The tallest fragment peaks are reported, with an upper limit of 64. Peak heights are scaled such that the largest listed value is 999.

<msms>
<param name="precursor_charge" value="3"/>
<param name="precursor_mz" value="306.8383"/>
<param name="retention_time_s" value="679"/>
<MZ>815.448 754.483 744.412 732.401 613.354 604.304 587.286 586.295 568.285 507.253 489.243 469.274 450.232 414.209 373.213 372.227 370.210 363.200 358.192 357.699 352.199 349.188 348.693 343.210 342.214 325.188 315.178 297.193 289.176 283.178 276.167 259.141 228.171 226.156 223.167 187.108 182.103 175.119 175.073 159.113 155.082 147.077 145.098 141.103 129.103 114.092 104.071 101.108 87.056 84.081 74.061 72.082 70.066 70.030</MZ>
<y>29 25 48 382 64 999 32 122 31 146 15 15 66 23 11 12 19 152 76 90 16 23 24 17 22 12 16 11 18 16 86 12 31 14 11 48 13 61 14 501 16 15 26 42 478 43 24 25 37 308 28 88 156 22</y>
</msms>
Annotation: immonium P (70.066) | immonium V (72.082) | immonium T (74.061) | immonium K-17 (84.081) | immonium K (101.108) | int(SS-28) (147.077) | int(PG) (155.082) | a2 (159.113) | int(SS) (175.073) | y1 (175.119) | y3^2 (182.103) | b2 (187.108) | int(KP) (226.156) | int(VK) (228.171) | y2-17 (259.141) | y2 (276.167) | int(KPG) (283.178) | b3-18 (297.193) | y7-18^2 (357.699) | y7-17^2 (358.192) | y3 (363.200) | int(KPGS) (370.210) | y4 (450.232) | b5 (469.274) | y5-18 (489.243) | y5 (507.253) | y6-18 (586.295) | y6 (604.304) | y7 (732.401)
Shortlist:
  SVKPGSSTR, 99%
Mass error: +0.0 ppm; Backbone bonds with an ion: 7 of 8; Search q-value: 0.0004

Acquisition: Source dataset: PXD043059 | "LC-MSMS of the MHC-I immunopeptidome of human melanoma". Sample source (organism): Homo sapiens. Enzyme field: none; sample not digested. The instrument used was orbitrap.